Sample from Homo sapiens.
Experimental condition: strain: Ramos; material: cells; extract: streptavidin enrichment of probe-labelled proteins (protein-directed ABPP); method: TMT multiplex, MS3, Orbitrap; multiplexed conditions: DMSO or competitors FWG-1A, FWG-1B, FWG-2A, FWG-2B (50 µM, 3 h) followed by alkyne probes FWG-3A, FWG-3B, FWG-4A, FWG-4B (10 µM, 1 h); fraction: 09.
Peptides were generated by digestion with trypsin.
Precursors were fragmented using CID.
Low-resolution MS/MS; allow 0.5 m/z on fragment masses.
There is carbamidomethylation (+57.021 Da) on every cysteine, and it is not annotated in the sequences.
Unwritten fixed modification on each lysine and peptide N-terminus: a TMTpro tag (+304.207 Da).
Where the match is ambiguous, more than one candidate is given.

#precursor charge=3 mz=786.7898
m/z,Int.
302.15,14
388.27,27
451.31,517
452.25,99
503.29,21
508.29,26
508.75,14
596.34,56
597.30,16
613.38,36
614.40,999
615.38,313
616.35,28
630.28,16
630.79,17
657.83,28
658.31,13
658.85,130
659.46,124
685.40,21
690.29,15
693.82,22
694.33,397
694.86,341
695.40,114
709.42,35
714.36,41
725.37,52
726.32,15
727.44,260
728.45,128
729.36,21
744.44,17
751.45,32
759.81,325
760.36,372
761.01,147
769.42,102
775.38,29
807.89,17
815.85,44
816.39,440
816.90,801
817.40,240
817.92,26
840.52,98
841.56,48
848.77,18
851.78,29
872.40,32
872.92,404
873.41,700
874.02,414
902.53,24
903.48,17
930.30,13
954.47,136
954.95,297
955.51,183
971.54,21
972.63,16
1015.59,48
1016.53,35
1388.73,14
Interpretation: LSANVLLDEGAMLLYK (firm, 99%)
Modifications: only the fixed ones
Monoisotopic mass: 2357.3526 Da
Mass error: -2.1 ppm
Bond coverage: 8 of 15
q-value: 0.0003
Taxon: Homo sapiens
Observed mass: 2357.348 Da
Peak assignments: 451.31 = y1+, 452.25 = y1+ 13C, 596.34 = y2-H2O+, 597.30 = y2-H2O+ 13C, 614.40 = y2+, 615.38 = y2+ 13C, 658.85 = b10++, 685.40 = b11-H2O++, 694.33 = b11++, 709.42 = y3-H2O+, 727.44 = y3+, 728.45 = y3+ 13C, 760.36 = b12++, 816.90 = b13++, 840.52 = y4+, 841.56 = y4+ 13C, 873.41 = b14++, 902.53 = b6+, 903.48 = b6+ 13C, 954.95 = b15++, 971.54 = y5+, 972.63 = y5+ 13C, 1015.59 = b7+, 1016.53 = b7+ 13C